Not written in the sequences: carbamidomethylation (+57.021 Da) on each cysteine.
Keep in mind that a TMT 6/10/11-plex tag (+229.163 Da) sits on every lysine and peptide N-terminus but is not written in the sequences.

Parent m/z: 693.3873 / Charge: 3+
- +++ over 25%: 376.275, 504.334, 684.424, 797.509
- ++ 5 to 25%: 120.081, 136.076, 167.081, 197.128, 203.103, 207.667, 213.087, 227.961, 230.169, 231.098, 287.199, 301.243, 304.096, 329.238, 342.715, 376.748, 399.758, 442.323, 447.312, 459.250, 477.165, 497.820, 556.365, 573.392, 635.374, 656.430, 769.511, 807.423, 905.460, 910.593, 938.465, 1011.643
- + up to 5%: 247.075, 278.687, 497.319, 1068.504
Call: VINQILTEMDGMGAK [very high, 99%]
Modifications: only the fixed ones
Molecular formula: C84[13C]8H158N20[15N]2O27S2
Monoisotopic mass: 2077.1317 Da
Precursor mass error: +4.0 ppm
Matched intensity: 77%
Bond coverage: 13 of 14
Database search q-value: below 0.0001
Measured neutral mass: 2077.140 Da
Identified fragments: 376.28 (y1), 447.31 (y2), 504.33 (y3), 635.37 (y4), 807.42 (y6), 938.47 (y7), 329.24 (b1), 442.32 (b2), 556.37 (b3), 684.42 (b4), 797.51 (b5), 910.59 (b6), 1011.64 (b7), 301.24 (a1), 656.43 (a4), 769.51 (a5), 203.10 (TE-CO internal), 213.09 (TE-H2O internal), 231.10 (TE internal), 247.08 (MD internal), 304.10 (MDG internal), 477.17 (TEMD internal), 230.17 (whole tag)

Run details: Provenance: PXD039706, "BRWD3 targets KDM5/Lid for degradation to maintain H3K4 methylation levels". The sample derives from Drosophila melanogaster. Sample details: material: embryos; time: 18-24 h after egg laying; extract: anti-HA immunoprecipitation; mixed conditions: BRWD3-HA IP and Oregon-R control IP, 3 replicates each. Protein digestion was performed with trypsin. Recorded with HCD fragmentation (instrument: Orbitrap Fusion).